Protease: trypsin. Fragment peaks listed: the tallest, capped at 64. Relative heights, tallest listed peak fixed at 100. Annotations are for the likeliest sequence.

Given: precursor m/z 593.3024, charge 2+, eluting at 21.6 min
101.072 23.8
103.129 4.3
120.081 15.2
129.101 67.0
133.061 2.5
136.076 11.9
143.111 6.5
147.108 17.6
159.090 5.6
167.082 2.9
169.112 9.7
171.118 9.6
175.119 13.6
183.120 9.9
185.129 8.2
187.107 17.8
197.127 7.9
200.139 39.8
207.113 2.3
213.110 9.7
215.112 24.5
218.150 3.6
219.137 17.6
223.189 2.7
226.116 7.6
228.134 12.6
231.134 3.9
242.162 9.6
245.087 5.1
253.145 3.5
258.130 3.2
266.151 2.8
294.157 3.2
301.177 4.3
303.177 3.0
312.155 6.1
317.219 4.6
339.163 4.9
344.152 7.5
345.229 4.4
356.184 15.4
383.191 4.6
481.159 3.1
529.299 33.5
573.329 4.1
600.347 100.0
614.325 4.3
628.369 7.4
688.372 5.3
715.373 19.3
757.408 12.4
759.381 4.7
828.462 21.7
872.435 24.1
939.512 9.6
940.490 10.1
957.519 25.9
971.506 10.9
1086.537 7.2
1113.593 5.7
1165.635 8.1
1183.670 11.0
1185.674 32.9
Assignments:
* 187.107 = a2
* 200.139 = y2-H2O
* 218.150 = y2
* 317.219 = y3
* 529.299 = y5
* 628.369 = y6
* 757.408 = y7
* 872.435 = y8
* 971.506 = y9
* 1086.537 = y10
Sequences that fit:
1. VDVDEVPDVAK	high, 99%
Precursor mass error: -1.9 ppm
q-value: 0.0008
Observed mass: 1184.590 Da